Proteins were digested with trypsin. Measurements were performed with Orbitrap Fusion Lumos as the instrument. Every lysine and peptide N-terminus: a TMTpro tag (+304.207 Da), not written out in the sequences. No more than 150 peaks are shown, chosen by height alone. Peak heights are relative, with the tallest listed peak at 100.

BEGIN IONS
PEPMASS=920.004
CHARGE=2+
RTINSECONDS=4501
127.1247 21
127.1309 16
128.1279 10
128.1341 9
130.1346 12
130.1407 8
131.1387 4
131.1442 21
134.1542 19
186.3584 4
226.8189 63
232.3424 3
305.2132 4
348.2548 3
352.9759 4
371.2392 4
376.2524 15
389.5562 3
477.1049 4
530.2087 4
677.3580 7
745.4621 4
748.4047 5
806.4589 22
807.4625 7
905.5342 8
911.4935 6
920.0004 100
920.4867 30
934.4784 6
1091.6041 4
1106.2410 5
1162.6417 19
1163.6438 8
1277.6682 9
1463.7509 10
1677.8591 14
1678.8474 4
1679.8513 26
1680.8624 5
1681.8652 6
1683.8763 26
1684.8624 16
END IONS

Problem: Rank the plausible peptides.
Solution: AWDAWVVAGHAPVR
Confidence: 0.99
Other contenders: none

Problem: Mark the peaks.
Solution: 371.2392 = y_3; 806.4589 = y_8; 905.5342 = y_9; 1091.6041 = y_10; 1162.6417 = y_11; 1277.6682 = y_12; 1463.7509 = y_13; 376.2524 = b_1; 677.3580 = b_3; 748.4047 = b_4; 934.4784 = b_5; 348.2548 = a_1; 911.4935 = parent-NH3(2+); 920.0004 = parent(2+); 305.2132 = tag ion; 127.1247 = tag reporter; 127.1309 = tag reporter; 128.1279 = tag reporter; 128.1341 = tag reporter; 130.1346 = tag reporter; 130.1407 = tag reporter; 131.1387 = tag reporter; 131.1442 = tag reporter; 134.1542 = tag reporter; 807.4625 = y_8 13C; 1163.6438 = y_11 13C

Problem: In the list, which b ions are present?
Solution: b1, b3, b4 and b5.

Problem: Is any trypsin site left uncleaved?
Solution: No missed sites.

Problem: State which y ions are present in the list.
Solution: y3, y8, y9, y10, y11, y12 and y13.

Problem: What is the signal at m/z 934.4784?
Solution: Peak at m/z 934.4784, assigned b_5: the first 5 residues (AWDAW), charge 1+.